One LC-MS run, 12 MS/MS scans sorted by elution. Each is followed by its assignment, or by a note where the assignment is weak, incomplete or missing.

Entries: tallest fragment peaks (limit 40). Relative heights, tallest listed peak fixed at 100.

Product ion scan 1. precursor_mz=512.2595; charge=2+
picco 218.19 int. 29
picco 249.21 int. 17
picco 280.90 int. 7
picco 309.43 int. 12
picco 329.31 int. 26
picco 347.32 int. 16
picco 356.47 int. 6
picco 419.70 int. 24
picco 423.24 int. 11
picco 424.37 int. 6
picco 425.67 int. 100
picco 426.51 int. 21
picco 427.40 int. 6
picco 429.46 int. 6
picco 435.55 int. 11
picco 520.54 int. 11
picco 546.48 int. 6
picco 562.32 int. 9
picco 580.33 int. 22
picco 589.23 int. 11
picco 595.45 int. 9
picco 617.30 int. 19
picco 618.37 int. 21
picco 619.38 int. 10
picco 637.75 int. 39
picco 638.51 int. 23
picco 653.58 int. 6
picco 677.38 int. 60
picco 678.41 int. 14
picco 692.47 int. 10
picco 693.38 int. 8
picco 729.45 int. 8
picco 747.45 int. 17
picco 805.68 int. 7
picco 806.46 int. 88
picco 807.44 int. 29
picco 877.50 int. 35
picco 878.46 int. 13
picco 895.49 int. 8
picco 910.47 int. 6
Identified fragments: nothing assigned
Proposed peptide: unidentified

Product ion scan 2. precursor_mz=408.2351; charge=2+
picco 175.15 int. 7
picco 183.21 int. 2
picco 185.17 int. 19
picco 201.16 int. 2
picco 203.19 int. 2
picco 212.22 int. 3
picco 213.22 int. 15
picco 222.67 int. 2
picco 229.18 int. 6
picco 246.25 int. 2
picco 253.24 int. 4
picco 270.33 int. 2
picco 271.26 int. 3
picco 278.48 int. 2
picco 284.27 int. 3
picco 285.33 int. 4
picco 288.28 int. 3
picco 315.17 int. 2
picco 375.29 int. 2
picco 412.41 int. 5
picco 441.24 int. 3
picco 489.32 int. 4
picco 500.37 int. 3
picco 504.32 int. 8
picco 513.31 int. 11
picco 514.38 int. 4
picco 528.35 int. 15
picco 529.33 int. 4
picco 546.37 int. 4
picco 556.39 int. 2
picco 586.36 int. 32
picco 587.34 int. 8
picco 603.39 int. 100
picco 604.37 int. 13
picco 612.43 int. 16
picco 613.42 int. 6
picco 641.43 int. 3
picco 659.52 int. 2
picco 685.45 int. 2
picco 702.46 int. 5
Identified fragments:
mz,ion
175.15,y1
185.17,a2
213.22,b2
271.26,y2-NH3
284.27,b3
288.28,y2
500.37,a5
528.35,b5
529.33,b5 isotope
586.36,y5-NH3
587.34,y5-NH3 isotope
603.39,y5
604.37,y5 isotope
641.43,b6
702.46,y6
Proposed peptide: LVADEIR
Probability: 0.65
Other contenders: VLAEDIR 0.10; none of these 0.25
More than one peptide fits the precursor and some of the fragments.

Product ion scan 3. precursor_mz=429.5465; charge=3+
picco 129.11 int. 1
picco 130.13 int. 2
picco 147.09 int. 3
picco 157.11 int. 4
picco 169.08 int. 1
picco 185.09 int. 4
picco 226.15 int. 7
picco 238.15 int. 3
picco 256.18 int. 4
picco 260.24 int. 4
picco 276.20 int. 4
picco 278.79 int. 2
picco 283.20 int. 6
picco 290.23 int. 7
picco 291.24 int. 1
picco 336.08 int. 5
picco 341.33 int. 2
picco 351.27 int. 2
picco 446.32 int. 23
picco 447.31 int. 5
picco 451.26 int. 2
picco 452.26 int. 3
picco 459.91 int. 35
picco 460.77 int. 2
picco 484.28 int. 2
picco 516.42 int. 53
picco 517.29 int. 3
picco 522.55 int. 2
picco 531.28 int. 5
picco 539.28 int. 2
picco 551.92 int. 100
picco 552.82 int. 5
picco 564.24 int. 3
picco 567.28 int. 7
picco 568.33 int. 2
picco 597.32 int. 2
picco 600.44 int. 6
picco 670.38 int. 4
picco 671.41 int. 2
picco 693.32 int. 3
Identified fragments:
mz,ion
185.09,b2
238.15,b3-H2O
256.18,b3
459.91,y7^2+
484.28,b5
516.42,y8^2+
539.28,y4-NH3
551.92,y9^2+
600.44,y10^2+
Proposed peptide: SPALDSC(cam)PQRR
Probability: 0.95
Elemental formula: C51H87N19O18S; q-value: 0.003; From protein: Small ribosomal subunit protein uS12 (rpsL, Q6MJ11); Protein positions: 21-31

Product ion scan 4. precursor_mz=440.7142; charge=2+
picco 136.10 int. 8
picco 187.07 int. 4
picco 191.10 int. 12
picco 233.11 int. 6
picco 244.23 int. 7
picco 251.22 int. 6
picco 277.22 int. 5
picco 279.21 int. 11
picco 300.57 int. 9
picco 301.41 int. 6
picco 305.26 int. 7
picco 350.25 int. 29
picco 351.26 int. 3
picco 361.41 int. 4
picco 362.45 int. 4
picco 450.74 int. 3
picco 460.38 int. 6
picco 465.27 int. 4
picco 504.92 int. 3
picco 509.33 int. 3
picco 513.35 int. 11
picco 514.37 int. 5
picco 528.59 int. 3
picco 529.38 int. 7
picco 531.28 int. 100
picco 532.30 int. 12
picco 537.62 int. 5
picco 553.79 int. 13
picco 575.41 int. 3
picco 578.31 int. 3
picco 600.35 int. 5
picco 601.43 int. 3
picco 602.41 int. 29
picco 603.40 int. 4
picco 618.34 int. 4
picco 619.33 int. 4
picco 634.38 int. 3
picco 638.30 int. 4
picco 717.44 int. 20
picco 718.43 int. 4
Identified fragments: nothing assigned
Proposed peptide: unidentified

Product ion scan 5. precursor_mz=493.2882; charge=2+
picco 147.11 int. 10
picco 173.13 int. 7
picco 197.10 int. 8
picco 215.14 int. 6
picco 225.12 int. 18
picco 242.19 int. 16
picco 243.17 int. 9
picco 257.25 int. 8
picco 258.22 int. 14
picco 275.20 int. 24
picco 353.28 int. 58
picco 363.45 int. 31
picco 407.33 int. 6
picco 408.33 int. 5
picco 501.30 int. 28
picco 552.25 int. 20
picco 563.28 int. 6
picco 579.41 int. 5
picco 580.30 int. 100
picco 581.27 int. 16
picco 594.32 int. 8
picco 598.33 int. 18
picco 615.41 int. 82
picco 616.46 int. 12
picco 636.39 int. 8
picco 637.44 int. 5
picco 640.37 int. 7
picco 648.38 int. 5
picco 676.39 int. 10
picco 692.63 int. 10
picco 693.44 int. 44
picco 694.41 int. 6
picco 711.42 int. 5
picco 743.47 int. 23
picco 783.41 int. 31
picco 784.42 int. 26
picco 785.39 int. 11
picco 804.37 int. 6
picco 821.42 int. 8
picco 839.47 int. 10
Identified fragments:
mz,ion
147.11,y1
215.14,a2
225.12,b2-H2O
243.17,b2
257.25,y2-H2O
258.22,y2-NH3
275.20,y2
353.28,b3-H2O
501.30,y4
580.30,b5-H2O
598.33,b5
615.41,y5
616.46,y5 isotope
693.44,b6-H2O
711.42,b6
743.47,y6
821.42,b7-H2O
839.47,b7
Proposed peptide: ELQNILQK
Probability: 0.95
Elemental formula: C43H76N12O14; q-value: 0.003; From protein: Transcriptional regulator (B9G79_06340, A0A1Z3N6U6); Protein positions: 109-116

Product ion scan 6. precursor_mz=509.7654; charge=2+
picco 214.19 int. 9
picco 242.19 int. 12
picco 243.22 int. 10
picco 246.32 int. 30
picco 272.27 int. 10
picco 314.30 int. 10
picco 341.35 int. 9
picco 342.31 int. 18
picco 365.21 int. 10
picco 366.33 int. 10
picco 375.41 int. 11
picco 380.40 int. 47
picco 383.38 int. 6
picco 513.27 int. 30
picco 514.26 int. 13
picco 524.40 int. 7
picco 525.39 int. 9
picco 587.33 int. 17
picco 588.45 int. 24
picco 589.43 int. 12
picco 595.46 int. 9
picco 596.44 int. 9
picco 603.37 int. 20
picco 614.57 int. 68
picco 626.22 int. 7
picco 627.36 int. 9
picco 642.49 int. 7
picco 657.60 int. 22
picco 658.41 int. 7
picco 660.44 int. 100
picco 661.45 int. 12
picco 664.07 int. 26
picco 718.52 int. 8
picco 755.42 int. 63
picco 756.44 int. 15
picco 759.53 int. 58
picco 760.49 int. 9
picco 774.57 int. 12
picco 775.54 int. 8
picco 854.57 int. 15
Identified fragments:
mz,ion
242.19,b2-H2O
246.32,y2
341.35,b3-H2O
342.31,b3-NH3
375.41,y3
380.40,y7^2+
513.27,b5-H2O
603.37,y5
627.36,b6-NH3
642.49,y6-H2O
660.44,y6
661.45,y6 isotope
755.42,b7-H2O
759.53,y7
760.49,y7 isotope
854.57,b8-H2O
Proposed peptide: QMVGDLEVK
Probability: 0.95
Elemental formula: C43H75N11O15S; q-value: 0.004; From protein: AgmX/PglI C-terminal domain-containing protein (Bd1476, Q6MMZ3); Protein positions: 166-174

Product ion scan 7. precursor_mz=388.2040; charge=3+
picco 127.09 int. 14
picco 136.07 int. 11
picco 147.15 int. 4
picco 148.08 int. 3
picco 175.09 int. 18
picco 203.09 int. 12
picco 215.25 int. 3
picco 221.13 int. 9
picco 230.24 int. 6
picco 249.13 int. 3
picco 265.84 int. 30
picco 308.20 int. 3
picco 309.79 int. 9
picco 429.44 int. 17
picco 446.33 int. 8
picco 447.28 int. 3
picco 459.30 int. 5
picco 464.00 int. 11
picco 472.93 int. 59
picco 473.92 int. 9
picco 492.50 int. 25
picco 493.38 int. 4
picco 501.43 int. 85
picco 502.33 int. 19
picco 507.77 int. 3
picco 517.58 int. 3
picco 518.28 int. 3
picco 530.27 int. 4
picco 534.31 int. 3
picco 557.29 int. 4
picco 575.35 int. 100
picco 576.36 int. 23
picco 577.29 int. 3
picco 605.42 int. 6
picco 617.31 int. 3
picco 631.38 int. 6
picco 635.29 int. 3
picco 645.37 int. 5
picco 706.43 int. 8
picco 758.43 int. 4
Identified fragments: nothing assigned
Proposed peptide: unidentified

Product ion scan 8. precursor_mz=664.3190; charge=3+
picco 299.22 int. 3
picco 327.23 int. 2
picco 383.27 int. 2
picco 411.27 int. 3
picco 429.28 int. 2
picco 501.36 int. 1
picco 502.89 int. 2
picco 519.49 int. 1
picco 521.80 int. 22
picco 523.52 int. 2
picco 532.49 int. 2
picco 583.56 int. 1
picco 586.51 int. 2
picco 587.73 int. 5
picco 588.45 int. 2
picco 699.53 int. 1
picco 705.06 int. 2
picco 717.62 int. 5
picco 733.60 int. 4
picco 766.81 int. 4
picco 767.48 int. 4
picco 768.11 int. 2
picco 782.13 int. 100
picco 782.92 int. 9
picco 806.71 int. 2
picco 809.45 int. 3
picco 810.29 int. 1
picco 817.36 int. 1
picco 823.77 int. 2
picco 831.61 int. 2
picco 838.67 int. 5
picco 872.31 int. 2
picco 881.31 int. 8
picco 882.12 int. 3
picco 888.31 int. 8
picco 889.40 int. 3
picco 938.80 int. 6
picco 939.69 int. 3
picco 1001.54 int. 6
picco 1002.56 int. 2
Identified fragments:
mz,ion
411.27,b4-H2O
521.80,y15^3+
733.60,y14^2+
782.13,y15^2+
838.67,y16^2+
888.31,y17^2+
Proposed peptide: ESVLPGGAIEGDRDDYAAR
Probability: 0.90
Elemental formula: C83H131N25O32; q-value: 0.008; From protein: Aerobic glycerol-3-phosphate dehydrogenase (glpD, P13035); Protein positions: 383-401

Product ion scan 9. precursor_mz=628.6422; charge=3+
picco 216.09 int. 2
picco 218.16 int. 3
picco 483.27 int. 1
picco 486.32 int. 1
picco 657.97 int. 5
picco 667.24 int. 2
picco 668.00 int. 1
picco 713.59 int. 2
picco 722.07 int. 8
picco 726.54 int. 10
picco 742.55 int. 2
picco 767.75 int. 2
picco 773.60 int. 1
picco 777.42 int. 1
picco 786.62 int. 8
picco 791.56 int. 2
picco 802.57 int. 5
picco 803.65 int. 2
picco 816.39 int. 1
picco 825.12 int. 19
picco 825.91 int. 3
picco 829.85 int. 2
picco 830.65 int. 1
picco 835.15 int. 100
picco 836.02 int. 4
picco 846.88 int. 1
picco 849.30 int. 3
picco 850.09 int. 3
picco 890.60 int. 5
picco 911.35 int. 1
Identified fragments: nothing assigned
Proposed peptide: no reliable match

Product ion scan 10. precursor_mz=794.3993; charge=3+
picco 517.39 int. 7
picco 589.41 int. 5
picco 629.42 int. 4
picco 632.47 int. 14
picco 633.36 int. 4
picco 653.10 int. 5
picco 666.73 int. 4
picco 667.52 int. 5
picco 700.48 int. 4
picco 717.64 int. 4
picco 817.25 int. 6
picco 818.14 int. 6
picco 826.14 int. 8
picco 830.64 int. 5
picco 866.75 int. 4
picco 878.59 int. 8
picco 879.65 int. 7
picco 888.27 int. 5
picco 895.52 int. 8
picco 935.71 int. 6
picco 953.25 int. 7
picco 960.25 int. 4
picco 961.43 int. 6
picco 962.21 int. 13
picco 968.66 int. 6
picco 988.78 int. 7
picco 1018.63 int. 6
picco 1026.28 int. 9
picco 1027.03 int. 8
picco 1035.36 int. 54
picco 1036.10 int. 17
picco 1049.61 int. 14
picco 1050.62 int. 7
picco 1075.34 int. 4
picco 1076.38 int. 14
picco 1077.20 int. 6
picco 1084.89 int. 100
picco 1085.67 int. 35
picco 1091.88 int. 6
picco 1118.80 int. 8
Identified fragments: nothing assigned
Proposed peptide: unidentified

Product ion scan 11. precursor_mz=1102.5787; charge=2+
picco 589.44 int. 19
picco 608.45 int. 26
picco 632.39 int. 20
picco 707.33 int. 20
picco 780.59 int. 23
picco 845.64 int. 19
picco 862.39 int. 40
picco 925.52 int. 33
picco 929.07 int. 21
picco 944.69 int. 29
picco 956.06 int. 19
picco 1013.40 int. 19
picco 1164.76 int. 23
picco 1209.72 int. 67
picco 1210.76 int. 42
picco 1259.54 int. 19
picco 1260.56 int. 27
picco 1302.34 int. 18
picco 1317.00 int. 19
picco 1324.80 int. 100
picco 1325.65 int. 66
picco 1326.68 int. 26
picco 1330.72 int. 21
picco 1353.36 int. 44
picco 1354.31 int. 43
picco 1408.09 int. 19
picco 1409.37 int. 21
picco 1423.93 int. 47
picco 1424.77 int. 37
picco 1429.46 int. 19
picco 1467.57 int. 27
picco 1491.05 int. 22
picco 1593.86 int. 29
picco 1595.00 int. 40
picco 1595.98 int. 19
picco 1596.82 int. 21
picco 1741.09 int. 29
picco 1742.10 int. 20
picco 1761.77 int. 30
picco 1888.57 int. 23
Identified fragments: nothing assigned
Proposed peptide: unidentified

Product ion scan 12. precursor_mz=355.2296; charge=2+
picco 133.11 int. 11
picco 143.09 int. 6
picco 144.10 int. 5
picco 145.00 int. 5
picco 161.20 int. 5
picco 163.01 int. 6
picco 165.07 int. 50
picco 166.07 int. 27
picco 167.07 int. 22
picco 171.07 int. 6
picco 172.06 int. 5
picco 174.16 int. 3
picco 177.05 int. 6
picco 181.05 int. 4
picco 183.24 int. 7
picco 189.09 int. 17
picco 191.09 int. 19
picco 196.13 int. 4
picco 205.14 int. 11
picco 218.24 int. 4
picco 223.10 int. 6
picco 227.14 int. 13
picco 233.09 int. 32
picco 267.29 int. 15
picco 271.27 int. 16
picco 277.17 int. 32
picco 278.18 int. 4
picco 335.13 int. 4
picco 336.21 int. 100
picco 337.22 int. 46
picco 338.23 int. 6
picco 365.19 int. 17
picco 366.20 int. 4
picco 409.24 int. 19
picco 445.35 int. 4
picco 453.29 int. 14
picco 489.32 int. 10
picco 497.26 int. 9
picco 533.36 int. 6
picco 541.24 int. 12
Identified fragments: nothing assigned
Proposed peptide: no reliable match

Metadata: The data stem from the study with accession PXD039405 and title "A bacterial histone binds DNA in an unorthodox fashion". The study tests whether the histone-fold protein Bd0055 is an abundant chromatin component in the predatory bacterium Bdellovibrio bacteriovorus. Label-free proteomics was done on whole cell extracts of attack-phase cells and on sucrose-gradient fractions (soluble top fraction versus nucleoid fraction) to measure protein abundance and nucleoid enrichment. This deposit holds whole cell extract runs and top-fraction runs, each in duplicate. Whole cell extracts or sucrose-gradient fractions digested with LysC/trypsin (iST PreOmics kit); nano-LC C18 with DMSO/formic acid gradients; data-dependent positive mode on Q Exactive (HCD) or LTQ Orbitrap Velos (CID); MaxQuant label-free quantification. Recorded for this sample: organism: Bdellovibrio bacteriovorus; material: cells; extract: sucrose gradient top fraction (soluble cytosolic proteins); method: LTQ Orbitrap Velos, CID, 120 min stepped gradient. Enzymatic digestion was performed using trypsin. Peptides were fragmented with CID. The fragment scans are low resolution (about ±0.5 m/z).